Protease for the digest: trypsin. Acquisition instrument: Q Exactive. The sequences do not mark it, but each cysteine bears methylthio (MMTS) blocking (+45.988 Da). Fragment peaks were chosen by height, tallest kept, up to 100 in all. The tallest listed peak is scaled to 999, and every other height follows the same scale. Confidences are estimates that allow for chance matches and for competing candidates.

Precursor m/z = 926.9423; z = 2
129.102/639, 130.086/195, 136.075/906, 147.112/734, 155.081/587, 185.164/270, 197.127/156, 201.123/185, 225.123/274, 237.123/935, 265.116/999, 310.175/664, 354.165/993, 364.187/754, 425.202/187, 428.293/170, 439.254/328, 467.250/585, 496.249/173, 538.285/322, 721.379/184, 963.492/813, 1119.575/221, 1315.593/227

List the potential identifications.
(-17.03)-QLELAEYNSHFIDYK (very high)

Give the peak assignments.
147.112: y1 | 310.175: y2 | 425.202: y3 | 225.123: b2 | 354.165: b3 | 467.250: b4 | 538.285: b5 | 1315.593: b11 | 129.102: y1-H2O | 130.086: y1-NH3 | 197.127: a2 | 439.254: a4 | 136.075: imm(Y)

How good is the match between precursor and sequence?
Calculated m/z: 926.9412; error: +1.1 ppm.

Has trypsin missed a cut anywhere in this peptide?
There are none.